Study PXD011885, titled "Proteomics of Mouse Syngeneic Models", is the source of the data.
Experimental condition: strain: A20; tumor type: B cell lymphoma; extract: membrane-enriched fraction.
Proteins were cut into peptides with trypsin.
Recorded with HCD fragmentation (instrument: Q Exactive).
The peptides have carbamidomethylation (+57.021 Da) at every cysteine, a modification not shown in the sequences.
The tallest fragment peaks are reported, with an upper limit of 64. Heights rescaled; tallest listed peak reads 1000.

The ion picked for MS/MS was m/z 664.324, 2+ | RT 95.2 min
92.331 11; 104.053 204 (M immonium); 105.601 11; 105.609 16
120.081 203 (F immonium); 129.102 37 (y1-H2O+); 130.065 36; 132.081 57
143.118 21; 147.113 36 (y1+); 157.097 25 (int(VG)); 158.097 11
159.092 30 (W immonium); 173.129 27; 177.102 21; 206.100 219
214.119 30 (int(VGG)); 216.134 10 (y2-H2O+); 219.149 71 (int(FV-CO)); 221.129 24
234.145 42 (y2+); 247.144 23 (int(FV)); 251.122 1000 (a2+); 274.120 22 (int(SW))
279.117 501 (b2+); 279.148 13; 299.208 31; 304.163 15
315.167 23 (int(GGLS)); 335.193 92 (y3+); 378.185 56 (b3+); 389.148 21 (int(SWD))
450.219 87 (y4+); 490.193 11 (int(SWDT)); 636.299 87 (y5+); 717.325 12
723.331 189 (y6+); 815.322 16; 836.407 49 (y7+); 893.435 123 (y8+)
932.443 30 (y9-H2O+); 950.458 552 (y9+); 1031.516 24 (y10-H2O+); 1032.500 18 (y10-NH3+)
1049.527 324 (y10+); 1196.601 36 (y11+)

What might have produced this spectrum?
MFVGGLSWDTSK
Probability: 99%